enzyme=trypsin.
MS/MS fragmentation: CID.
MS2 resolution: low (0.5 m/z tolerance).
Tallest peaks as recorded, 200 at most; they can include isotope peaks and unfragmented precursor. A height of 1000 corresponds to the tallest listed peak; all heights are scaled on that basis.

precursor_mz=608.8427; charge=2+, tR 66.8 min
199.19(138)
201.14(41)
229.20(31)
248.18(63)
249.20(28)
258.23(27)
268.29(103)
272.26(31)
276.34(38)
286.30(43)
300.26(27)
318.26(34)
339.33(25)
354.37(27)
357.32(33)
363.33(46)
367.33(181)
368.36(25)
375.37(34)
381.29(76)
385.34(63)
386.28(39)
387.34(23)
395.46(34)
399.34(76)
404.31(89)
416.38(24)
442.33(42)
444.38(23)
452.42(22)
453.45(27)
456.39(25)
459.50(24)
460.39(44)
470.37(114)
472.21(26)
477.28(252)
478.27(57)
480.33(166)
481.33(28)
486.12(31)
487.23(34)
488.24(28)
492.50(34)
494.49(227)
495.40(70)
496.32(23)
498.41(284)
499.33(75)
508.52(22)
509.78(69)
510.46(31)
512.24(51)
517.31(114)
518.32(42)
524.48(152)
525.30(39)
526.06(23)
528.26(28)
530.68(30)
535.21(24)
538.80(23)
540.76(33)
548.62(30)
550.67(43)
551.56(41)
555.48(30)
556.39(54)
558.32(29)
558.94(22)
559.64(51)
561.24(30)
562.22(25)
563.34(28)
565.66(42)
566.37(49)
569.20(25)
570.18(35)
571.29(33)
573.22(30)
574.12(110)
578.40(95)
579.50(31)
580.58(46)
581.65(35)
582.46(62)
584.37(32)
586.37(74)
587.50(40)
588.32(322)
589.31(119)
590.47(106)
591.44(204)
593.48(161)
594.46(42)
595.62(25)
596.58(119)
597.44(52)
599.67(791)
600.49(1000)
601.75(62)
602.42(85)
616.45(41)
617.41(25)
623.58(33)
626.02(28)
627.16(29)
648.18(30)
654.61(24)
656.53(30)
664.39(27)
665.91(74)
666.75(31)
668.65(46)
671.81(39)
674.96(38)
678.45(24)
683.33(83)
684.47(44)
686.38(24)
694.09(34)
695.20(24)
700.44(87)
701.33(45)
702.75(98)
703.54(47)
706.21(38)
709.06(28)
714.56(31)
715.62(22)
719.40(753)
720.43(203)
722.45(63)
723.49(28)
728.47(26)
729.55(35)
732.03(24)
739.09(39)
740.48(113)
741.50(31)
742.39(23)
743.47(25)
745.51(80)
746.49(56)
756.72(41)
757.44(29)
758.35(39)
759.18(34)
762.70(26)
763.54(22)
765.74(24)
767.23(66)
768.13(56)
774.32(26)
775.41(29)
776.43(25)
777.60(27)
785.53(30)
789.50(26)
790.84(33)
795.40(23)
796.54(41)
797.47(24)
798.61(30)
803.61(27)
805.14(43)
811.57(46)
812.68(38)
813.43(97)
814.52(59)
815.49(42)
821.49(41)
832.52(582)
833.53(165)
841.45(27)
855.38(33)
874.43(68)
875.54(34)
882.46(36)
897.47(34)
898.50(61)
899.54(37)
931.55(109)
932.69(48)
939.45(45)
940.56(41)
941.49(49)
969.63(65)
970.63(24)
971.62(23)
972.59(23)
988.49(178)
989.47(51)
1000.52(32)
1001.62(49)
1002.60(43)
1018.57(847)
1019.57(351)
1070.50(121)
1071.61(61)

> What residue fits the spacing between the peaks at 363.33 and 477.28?
Delta = 113.95; match: asparagine (N) (residue mass 114.04).

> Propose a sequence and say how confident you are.
VVSVLLENDTK
Conf.: very high

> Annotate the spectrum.
- 199.19: b2
- 248.18: y2
- 258.23: a3
- 268.29: b3-H2O
- 286.30: b3
- 357.32: a4
- 363.33: y3
- 367.33: b4-H2O
- 368.36: b4-H2O isotope
- 385.34: b4
- 470.37: a5
- 477.28: y4
- 478.27: y4 isotope
- 480.33: b5-H2O
- 481.33: b5-H2O isotope
- 498.41: b5
- 499.33: b5 isotope
- 593.48: b6-H2O
- 594.46: b6-H2O isotope
- 599.67: parent-H2O++
- 719.40: y6
- 720.43: y6 isotope
- 722.45: b7-H2O
- 723.49: b7-H2O isotope
- 740.48: b7
- 741.50: b7 isotope
- 832.52: y7
- 833.53: y7 isotope
- 931.55: y8
- 932.69: y8 isotope
- 969.63: b9
- 970.63: b9 isotope
- 1018.57: y9
- 1019.57: y9 isotope
- 1070.50: b10
- 1071.61: b10 isotope

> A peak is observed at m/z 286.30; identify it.
The peak at m/z 286.30 belongs to b3, i.e. the first 3 residues (VVS), charge 1+.

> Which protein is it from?
Ankyrin-2 (CGI_10019530, K1Q086), residues 186 to 196.